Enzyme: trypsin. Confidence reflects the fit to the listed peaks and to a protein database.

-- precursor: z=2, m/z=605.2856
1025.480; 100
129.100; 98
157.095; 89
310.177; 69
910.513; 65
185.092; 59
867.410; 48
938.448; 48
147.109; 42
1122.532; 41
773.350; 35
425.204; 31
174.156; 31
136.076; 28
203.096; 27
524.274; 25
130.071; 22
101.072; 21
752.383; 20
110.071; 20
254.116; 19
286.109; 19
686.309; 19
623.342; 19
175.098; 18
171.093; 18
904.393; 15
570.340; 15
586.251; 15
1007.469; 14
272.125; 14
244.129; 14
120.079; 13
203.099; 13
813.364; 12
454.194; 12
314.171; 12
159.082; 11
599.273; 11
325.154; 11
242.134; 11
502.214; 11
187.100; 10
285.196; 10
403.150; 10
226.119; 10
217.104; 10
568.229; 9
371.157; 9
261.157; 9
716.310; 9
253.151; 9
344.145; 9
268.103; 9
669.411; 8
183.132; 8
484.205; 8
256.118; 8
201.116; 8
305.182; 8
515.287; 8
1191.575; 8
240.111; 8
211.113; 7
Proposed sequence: SPSADEVVDYK, probability 0.99
Mass error: +0.5 ppm
Cleavages seen: 9 of 10
Precursor neutral mass: 1208.557 Da
Matched peaks:
1025.480; 100 "y9"
129.100; 98 "none"
157.095; 89 "a2"
310.177; 69 "y2"
910.513; 65 "none"
185.092; 59 "b2"
867.410; 48 "y7"
938.448; 48 "y8"
147.109; 42 "none"
1122.532; 41 "y10"
773.350; 35 "none"
425.204; 31 "y3"
174.156; 31 "none"
136.076; 28 "Y immonium"
203.096; 27 "none"
524.274; 25 "y4"
130.071; 22 "none"
101.072; 21 "none"
752.383; 20 "y6"
110.071; 20 "none"
254.116; 19 "b3-H2O"
286.109; 19 "none"
686.309; 19 "none"
623.342; 19 "y5"
175.098; 18 "none"
171.093; 18 "none"
904.393; 15 "none"
570.340; 15 "none"
586.251; 15 "none"
1007.469; 14 "y9-H2O"
272.125; 14 "b3"
244.129; 14 "a3"
120.079; 13 "none"
203.099; 13 "none"
813.364; 12 "none"
454.194; 12 "none"
314.171; 12 "internal-VVD"
159.082; 11 "none"
599.273; 11 "none"
325.154; 11 "b4-H2O"
242.134; 11 "none"
502.214; 11 "none"
187.100; 10 "none"
285.196; 10 "none"
403.150; 10 "internal-SADE"
226.119; 10 "none"
217.104; 10 "none"
568.229; 9 "none"
371.157; 9 "internal-PSAD"
261.157; 9 "none"
716.310; 9 "none"
253.151; 9 "none"
344.145; 9 "internal-DEV"
268.103; 9 "none"
669.411; 8 "none"
183.132; 8 "none"
484.205; 8 "none"
256.118; 8 "none"
201.116; 8 "none"
305.182; 8 "none"
515.287; 8 "none"
1191.575; 8 "none"
240.111; 8 "none"
211.113; 7 "none"